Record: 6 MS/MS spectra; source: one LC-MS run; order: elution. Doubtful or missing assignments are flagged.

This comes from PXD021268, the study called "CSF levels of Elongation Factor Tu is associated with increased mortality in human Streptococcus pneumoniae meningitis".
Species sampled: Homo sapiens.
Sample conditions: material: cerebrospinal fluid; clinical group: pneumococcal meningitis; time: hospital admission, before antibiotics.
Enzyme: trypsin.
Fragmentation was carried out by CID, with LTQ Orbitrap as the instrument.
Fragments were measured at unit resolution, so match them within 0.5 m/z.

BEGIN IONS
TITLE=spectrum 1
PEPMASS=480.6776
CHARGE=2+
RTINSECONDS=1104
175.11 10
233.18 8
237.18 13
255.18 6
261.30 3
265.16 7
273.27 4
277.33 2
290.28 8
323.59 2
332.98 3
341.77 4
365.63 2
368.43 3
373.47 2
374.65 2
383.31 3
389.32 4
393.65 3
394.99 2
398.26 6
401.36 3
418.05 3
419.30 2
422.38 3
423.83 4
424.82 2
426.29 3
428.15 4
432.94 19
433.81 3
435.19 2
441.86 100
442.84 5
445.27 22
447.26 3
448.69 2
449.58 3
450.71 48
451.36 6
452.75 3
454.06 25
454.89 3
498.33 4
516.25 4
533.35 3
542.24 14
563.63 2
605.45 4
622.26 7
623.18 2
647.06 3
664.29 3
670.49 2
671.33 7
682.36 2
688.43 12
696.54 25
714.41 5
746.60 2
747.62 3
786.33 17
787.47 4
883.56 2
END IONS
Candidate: FLENEDR and a calcium ion in place of two protons (+37.947 Da), position not fixed by the fragments
Estimated probability: 0.90
Measured neutral mass: 959.341 Da
Matched peaks: 175.11 (y1) | 233.18 (a2) | 261.30 (b2) | 290.28 (y2) | 419.30 (y3) | 428.15 (b3) | 516.25 (y4-NH3) | 533.35 (y4) | 542.24 (b4) | 671.33 (b5) | 682.36 (y5-H2O) | 786.33 (b6) | 787.47 (b6 isotope)

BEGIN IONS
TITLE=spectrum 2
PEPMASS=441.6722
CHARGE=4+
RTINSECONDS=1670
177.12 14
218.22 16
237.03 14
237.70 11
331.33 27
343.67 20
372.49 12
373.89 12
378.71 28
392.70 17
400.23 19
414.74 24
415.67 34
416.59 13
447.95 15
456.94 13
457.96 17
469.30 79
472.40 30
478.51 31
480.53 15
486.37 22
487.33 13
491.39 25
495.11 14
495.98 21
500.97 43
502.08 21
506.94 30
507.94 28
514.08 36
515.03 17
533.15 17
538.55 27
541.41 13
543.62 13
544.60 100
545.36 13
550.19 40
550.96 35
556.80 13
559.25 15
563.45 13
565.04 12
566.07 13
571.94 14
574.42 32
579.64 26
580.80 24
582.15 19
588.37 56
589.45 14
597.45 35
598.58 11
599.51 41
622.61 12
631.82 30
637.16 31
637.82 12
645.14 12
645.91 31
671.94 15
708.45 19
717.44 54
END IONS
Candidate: IEC[+57.0215]VSAETTEDC[+57.0215]IAK plus a calcium ion in place of two protons (+37.947 Da), site not determined
Estimated probability: 0.35
Also possible: anything else, 0.65
Measured neutral mass: 1762.660 Da
Matched peaks: 218.22 (y2) | 331.33 (y3) | 469.30 (y8++) | 491.39 (y4) | 588.37 (y10++) | 631.82 (y11++) | 637.16 (b11++) | 717.44 (b12++)

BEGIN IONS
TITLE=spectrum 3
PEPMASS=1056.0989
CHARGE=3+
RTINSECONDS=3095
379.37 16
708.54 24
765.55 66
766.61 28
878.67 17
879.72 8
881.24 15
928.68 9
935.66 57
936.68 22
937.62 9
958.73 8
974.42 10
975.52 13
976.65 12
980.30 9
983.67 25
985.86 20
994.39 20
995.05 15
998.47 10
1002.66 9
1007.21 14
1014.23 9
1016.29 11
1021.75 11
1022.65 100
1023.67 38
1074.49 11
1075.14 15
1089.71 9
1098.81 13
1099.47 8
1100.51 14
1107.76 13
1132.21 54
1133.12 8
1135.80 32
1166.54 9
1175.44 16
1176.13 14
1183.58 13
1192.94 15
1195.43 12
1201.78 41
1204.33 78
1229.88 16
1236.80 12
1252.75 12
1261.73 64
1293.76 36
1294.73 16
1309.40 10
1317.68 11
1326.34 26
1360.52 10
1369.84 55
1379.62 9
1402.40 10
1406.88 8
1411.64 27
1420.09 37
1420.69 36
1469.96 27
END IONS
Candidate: EVVTSEDGSDC[+57.0215]PEAMDLGTLSGIGTLDGFR plus a potassium ion in place of a proton (+37.956 Da), site not determined
Estimated probability: 0.90
Measured neutral mass: 3165.275 Da
Matched peaks: 379.37 (y3) | 708.54 (y6) | 765.55 (y7) | 766.61 (y7 isotope) | 878.67 (y8) | 879.72 (y8 isotope) | 881.24 (b16++) | 928.68 (b17-H2O++) | 935.66 (y9) | 936.68 (y9 isotope) | 1022.65 (y10) | 1023.67 (y10 isotope) | 1074.49 (y20++) | 1107.76 (b21-H2O++) | 1132.21 (y21++) | 1135.80 (y11) | 1201.78 (b23++) | 1204.33 (y23++) | 1236.80 (y12) | 1261.73 (y24++) | 1293.76 (y13) | 1294.73 (y13 isotope) | 1326.34 (y25++) | 1369.84 (y26++) | 1406.88 (y14) | 1420.09 (y27++) | 1469.96 (y28++)

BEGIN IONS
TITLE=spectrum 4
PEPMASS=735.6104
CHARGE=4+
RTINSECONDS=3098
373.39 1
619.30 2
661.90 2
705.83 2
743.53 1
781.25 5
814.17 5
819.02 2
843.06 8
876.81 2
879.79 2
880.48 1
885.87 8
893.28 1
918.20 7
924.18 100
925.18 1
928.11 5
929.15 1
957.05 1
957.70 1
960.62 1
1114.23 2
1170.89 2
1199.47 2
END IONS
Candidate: AVDQSVLLMKPDAELSASSVYNLLPEK with a sodium ion in place of a proton (+21.982 Da) (unlocalised)
Estimated probability: 0.40
Also possible: anything else, 0.60
Measured neutral mass: 2938.412 Da
Matched peaks: 843.06 (y23+++) | 885.87 (y24+++) | 924.18 (y25+++) | 928.11 (y17++)

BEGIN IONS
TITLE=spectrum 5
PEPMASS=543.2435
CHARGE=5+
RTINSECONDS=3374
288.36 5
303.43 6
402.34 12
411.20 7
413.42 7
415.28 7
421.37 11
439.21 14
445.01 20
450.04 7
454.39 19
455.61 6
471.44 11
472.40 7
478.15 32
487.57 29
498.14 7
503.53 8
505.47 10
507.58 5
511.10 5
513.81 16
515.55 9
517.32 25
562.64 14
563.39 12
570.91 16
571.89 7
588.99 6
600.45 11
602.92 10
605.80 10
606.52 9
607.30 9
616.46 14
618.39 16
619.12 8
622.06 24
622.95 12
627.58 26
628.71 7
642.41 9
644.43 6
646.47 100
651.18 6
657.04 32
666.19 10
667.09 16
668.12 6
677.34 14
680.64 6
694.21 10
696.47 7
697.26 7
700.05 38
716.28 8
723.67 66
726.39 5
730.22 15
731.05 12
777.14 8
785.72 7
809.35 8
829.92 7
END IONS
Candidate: RMPC[+57.0215]AEDYLSVVLNQLC[+57.0215]VLHEK with a calcium ion in place of two protons (+37.947 Da) (unlocalised)
Estimated probability: 0.90
Measured neutral mass: 2711.181 Da
Matched peaks: 513.81 (y8++ or y13+++) | 570.91 (y9++) | 616.46 (b5) | 627.58 (y10++) | 677.34 (y11++) | 700.05 (y17+++) | 723.67 (y18+++) | 726.39 (y12++) | 730.22 (b12++)

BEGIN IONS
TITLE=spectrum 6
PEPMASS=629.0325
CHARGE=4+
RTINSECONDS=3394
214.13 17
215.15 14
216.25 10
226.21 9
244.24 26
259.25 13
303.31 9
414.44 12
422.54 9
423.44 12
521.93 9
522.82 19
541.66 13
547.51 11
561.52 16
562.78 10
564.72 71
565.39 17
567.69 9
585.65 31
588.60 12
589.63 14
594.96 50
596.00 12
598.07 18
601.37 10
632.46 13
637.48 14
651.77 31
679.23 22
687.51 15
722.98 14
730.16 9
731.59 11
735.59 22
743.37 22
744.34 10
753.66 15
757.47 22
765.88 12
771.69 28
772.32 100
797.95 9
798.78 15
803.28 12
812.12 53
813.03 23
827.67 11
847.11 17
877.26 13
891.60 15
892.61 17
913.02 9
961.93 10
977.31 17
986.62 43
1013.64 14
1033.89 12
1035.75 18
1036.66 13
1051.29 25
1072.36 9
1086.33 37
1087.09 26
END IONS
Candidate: SLFTDLEAENDVLHC[+57.0215]VAFAVPK with a calcium ion in place of two protons (+37.947 Da) (unlocalised)
Estimated probability: 0.90
Measured neutral mass: 2512.101 Da
Matched peaks: 226.21 (y2-H2O) | 244.24 (y2) | 414.44 (y4 or y11+++) | 561.52 (y5) | 632.46 (y6) | 637.48 (b11++) | 731.59 (y7) | 735.59 (y13++) | 743.37 (b13++) | 812.12 (b14++) | 877.26 (b8) | 891.60 (y8) | 977.31 (b17++) | 1086.33 (b19++)